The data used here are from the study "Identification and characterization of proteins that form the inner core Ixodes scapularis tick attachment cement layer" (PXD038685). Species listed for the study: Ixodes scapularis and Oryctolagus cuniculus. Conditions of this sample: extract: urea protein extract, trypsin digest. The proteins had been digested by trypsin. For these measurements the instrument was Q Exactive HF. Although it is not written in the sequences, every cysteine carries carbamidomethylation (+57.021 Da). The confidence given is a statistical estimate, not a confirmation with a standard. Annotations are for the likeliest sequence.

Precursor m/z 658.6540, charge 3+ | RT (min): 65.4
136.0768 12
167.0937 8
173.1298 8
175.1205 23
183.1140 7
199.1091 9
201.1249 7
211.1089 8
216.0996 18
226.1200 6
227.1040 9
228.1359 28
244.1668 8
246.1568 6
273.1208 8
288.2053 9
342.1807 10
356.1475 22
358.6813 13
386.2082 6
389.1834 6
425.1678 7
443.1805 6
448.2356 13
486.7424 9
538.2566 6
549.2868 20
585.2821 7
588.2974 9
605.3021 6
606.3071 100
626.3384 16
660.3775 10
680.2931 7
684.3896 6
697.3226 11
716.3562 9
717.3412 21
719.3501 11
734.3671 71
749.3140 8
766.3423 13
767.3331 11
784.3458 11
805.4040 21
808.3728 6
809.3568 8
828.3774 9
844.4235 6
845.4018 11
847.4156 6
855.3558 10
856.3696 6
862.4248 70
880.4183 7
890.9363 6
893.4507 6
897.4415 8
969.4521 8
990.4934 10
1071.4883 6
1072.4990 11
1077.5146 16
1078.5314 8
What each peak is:
175.1205 y1
288.2053 y2
448.2356 y3
549.2868 y4
606.3071 y5
734.3671 y6
805.4040 y7
862.4248 y8
990.4934 y9
1077.5146 y10
228.1359 b2
342.1807 b3
697.3226 b6
784.3458 b7
897.4415 b8
588.2974 y5-H2O
716.3562 y6-H2O
717.3412 y6-NH3
358.6813 y6-H2O^2+
844.4235 y8-H2O
845.4018 y8-NH3
486.7424 y9-H2O^2+
808.3728 y15-NH3^2+
211.1089 b2-NH3
680.2931 b6-NH3
766.3423 b7-H2O
767.3331 b7-NH3
880.4183 b8-NH3
173.1298 int. SI-CO
183.1140 int. SI-H2O
199.1091 int. PE-CO
201.1249 int. SI
216.0996 int. SQ
227.1040 int. PE
273.1208 int. SQG
356.1475 int. PEE
386.2082 int. ISQG
443.1805 int. PEES
Rank 1: LNNPEESISQGAQGTCIR 99%
PTMs: only the fixed ones | Chemical formula: C79H132N26O31S | Calculated monoisotopic mass: 1972.9273 Da | Mass error: +6.5 ppm | Explained intensity: 76% | From protein: Secreted protein, putative (IscW_ISCW024710, B7Q5W0) | Position in protein: 77-94 | Protein's organism: Ixodes scapularis